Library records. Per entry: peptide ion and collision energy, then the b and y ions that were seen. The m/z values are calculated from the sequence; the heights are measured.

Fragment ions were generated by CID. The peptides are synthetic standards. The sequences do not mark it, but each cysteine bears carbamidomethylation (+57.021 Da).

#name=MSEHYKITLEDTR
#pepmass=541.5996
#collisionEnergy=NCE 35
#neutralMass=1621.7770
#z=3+
idx|Ion m/z|Relative intensity|ion
1|175.119|4|y1
2|219.080|1|b2
3|243.094|1|b4++
4|276.167|65|y2
5|317.164|2|y5++
6|324.626|1|b5++
7|367.688|2|y6++
8|388.673|2|b6++
9|391.194|3|y3
10|424.230|4|y7++
11|445.215|12|b7++
12|485.181|5|b4
13|488.277|3|y8++
14|495.739|7|b8++
15|520.236|24|y4
16|552.281|4|b9++
17|569.809|5|y9++
18|616.803|2|b10++
19|633.320|14|y5
20|638.338|7|y10++
21|648.245|4|b5
22|674.316|100|b11++
23|702.859|10|y11++
24|724.840|2|b12++
25|734.368|14|y6
26|746.376|23|y12++
27|776.340|6|b6
28|847.452|3|y7
29|889.424|3|b7
30|990.471|1|b8
$$$$

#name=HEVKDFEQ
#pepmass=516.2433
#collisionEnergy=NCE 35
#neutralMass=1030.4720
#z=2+
idx|Ion m/z|Relative intensity|ion
1|147.076|5|y1
2|267.109|31|b2
3|276.119|1|y2
4|305.153|1|b5++
5|366.177|12|b3
6|378.687|1|b6++
7|383.193|4|y6++
8|423.187|4|y3
9|443.209|24|b7++
10|494.272|100|b4
11|609.299|5|b5
12|666.309|12|y5
13|756.367|8|b6
14|765.378|67|y6
15|885.410|46|b7
16|894.420|34|y7
$$$$

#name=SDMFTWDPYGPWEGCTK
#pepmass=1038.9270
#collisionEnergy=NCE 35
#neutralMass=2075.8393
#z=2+
idx|Ion m/z|Relative intensity|ion
1|334.107|1|b3
2|465.213|9|y4
3|481.175|6|b4
4|549.240|3|y9++
5|582.223|16|b5
6|594.255|6|y5
7|597.766|3|y10++
8|655.280|3|y11++
9|748.319|6|y12++
10|768.302|16|b6
11|780.334|10|y6
12|798.843|4|y13++
13|872.377|10|y14++
14|877.387|16|y7
15|883.329|26|b7
16|934.409|32|y8
17|937.897|12|y15++
18|980.382|5|b8
19|995.411|38|y16++
20|1097.472|3|y9
21|1143.445|16|b9
22|1194.525|100|y10
23|1200.467|13|b10
24|1297.519|18|b11
25|1309.552|61|y11
26|1483.599|8|b12
27|1495.631|18|y12
28|1596.679|10|y13
29|1612.641|10|b13
30|1669.663|1|b14
31|1743.747|3|y14
32|1930.741|5|b16
$$$$

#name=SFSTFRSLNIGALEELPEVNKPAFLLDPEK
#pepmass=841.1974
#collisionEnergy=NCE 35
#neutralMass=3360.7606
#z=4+
idx|Ion m/z|Relative intensity|ion
1|357.705|1|y6++
2|373.208|3|y3
3|488.235|2|y4
4|515.284|2|y9++
5|520.762|2|b9++
6|532.959|3|y14+++
7|570.256|3|b5
8|577.304|4|b10++
9|579.332|2|y10++
10|601.319|3|y5
11|605.814|3|b11++
12|613.668|2|y16+++
13|636.353|2|y11++
14|641.333|11|b12++
15|685.888|2|y12++
16|694.377|5|y18+++
17|697.875|9|b13++
18|714.403|1|y6
19|726.357|6|b6
20|737.063|3|y20+++
21|750.409|3|y13++
22|762.396|13|b14++
23|774.758|5|y21+++
24|778.409|2|b21+++
25|798.935|100|y14++
26|810.760|2|b22+++
27|813.389|10|b7
28|826.918|23|b15++
29|855.477|15|y15++
30|861.472|3|y7
31|883.460|25|b16++
32|919.999|37|y16++
33|921.157|16|b25+++
34|926.473|6|b8
35|931.986|3|b17++
36|932.509|3|y8
37|958.852|3|b26+++
38|980.534|6|y26+++
39|984.520|48|y17++
40|996.507|2|b18++
41|997.194|3|b27+++
42|1014.217|1|y27+++
43|1029.562|7|y9
44|1040.516|17|b9
45|1046.042|3|b19++
46|1072.559|3|b29+++
47|1076.580|7|y19++
48|1092.250|1|y29+++
49|1103.063|2|b20++
50|1105.091|21|y20++
51|1153.600|4|b10
52|1157.656|2|y10
53|1161.633|3|y21++
54|1167.110|2|b21++
55|1210.621|2|b11
56|1218.655|3|y22++
57|1251.155|1|b23++
58|1281.659|3|b12
$$$$

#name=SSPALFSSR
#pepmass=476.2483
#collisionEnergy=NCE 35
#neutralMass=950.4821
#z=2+
idx|Ion m/z|Relative intensity|ion
1|175.119|2|y1
2|262.151|1|y2
3|343.161|2|b4
4|349.183|3|y3
5|389.216|100|y7++
6|456.245|6|b5
7|496.251|11|y4
8|603.314|2|b6
9|609.336|3|y5
10|680.373|1|y6
11|777.378|8|b8
$$$$

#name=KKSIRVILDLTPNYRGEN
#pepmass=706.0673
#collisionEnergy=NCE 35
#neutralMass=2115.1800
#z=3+
idx|Ion m/z|Relative intensity|ion
1|356.745|1|b6++
2|413.287|3|b7++
3|425.196|27|y7++
4|469.829|7|b8++
5|475.226|7|y4
6|527.343|32|b9++
7|583.885|25|b10++
8|589.775|1|y10++
9|613.414|6|b5
10|634.408|84|b11++
11|638.289|6|y5
12|646.318|1|y11++
13|682.935|4|b12++
14|739.956|2|b13++
15|752.332|7|y6
16|821.488|3|b14++
17|825.567|3|b7
18|830.444|2|y14++
19|849.385|100|y7
20|886.986|4|y15++
21|899.539|4|b15++
22|928.049|2|b16++
23|930.502|39|y16++
24|938.651|3|b8
25|950.433|15|y8
26|992.571|15|b17++
27|994.550|59|y17++
28|1053.678|4|b9
29|1063.517|12|y9
30|1166.762|5|b10
31|1178.544|3|y10
32|1267.810|8|b11
33|1291.628|1|y11
$$$$

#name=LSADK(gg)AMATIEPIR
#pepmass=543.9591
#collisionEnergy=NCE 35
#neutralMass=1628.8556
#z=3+
idx|Ion m/z|Relative intensity|ion
1|175.119|4|y1
2|201.123|7|b2
3|272.160|2|b3
4|288.203|10|y2
5|314.195|10|y5++
6|315.166|2|b5++
7|364.719|11|y6++
8|385.256|40|y3
9|387.187|7|b4
10|400.237|12|y7++
11|416.205|10|b7++
12|451.724|19|b8++
13|465.758|7|y8++
14|501.276|4|y9++
15|502.247|19|b9++
16|514.298|100|y4
17|558.790|14|b10++
18|622.345|5|y10++
19|623.311|23|b11++
20|627.382|29|y5
21|629.325|11|b5
22|671.837|3|b12++
23|679.858|5|y11++
24|700.362|19|b6
25|715.377|27|y12++
26|728.430|24|y6
27|758.893|15|y13++
28|799.467|10|y7
29|831.403|12|b7
30|902.440|9|b8
31|1003.488|4|b9
$$$$